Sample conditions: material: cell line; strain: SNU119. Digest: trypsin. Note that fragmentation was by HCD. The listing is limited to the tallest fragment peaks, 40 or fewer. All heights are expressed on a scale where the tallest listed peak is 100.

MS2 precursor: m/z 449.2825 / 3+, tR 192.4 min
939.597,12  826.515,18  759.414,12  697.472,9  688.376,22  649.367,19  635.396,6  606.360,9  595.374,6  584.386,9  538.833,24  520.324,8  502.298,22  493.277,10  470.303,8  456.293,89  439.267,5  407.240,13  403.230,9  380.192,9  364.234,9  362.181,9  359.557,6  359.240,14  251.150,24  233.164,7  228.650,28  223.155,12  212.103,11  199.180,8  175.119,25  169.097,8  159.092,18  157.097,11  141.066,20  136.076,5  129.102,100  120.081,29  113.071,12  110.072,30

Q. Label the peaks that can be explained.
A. 175.12 = y1, 359.24 = y3, 456.29 = y4, 228.65 = y4^2, 584.39 = y5, 697.47 = y6, 826.52 = y7, 939.60 = y8, 470.30 = y8^2, 538.83 = y9^2, 359.56 = y9^3, 595.37 = y10^2, 157.10 = b1, 407.24 = b3, 520.32 = b4, 649.37 = b5, 439.27 = y4-17, 129.10 = a1, 169.10 = internal PA, 223.16 = internal IH-28, 251.15 = internal IH, 362.18 = internal HLE-18, 364.23 = internal IHL, 380.19 = internal HLE, 493.28 = internal IHLE, 110.07 = imm H

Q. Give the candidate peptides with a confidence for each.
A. (carb)-LIHLEIKPAIR, very strong, 99%